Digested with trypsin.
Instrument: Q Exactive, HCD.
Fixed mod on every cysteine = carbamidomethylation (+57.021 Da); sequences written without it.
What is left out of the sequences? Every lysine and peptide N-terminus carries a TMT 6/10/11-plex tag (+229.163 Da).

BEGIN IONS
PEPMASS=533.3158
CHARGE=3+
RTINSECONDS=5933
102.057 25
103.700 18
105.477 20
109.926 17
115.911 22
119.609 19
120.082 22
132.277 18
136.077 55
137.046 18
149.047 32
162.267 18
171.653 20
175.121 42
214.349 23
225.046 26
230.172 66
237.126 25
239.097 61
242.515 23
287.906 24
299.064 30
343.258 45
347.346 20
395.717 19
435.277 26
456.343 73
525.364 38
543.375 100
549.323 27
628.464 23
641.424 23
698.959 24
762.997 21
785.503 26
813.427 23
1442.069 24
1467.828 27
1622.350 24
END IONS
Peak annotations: y1 (175.12), y3 (435.28), y4 (549.32), y6 (813.43), b1 (343.26), b2 (456.34), b3 (543.38), b5 (785.50), b3-18 (525.36), immonium E (102.06), immonium F (120.08), immonium Y (136.08), whole tag (230.17)
Proposed peptide: IISLETYNLFR
Probability: 99%
Modified residues: only the fixed ones | Calculated monoisotopic mass: 1596.9078 Da | Matched intensity: 48% | Bond coverage: 7 of 10 | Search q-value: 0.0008 | Protein: Plectin (Plec, Q9QXS1) | Order taken from the database: L4-E5, T6-Y7, L9-F10